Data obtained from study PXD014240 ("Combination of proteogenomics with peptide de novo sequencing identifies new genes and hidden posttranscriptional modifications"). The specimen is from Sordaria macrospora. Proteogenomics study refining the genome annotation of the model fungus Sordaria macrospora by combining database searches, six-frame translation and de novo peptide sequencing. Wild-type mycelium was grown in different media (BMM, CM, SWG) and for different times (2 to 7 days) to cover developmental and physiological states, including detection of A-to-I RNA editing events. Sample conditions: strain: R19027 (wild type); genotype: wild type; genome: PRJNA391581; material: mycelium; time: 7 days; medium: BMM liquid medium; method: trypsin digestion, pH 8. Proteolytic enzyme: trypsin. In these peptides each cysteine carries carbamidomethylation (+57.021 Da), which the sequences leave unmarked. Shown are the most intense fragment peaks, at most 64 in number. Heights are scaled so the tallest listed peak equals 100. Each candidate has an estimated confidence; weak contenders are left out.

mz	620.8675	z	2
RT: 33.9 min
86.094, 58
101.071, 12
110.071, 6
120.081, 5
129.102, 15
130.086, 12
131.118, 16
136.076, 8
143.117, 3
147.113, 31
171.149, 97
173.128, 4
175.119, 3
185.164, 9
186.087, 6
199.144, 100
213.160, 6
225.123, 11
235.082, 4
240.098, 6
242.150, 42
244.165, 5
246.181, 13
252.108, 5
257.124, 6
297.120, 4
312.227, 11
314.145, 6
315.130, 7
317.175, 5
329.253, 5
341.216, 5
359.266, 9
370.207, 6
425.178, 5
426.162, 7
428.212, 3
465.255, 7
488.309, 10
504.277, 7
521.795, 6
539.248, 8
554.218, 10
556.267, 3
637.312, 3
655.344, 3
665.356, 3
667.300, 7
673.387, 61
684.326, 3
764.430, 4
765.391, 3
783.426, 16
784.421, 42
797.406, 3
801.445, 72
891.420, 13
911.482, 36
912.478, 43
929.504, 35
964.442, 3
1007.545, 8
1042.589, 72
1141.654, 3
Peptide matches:
1) VVLQQGQELVK [very strong]
Elemental formula: C55H97N15O17
Monoisotopic mass: 1239.7187 Da
Intensity explained: 78%
Source protein: MYND-type domain-containing protein (SMACR_05877, A0A8S8ZI91)
Location: 185-195
Taxon: Sordaria macrospora
Precursor neutral mass: 1239.720 Da
Order not fixed by the main ion series: G6-Q7
Peak annotations: 86.09 = immonium L/I, 101.07 = immonium Q, 129.10 = y1-H2O, 130.09 = y1-NH3, 147.11 = y1, 171.15 = a2, 185.16 = internal-VL-CO, 186.09 = internal-QG, 199.14 = b2, 213.16 = internal-VL, 242.15 = internal-LQ, 246.18 = y2, 257.12 = internal-QQ, 297.12 = internal-GQE-H2O, 312.23 = b3, 314.15 = internal-QQG, 315.13 = internal-GQE, 341.22 = internal-VLQ, 359.27 = y3, 370.21 = internal-LQQ, 428.21 = internal-GQEL, 465.26 = y8^2, 488.31 = y4, 521.80 = y9^2, 673.39 = y6, 784.42 = y7-NH3, 801.45 = y7, 912.48 = y8-NH3, 929.50 = y8, 1042.59 = y9, 1141.65 = y10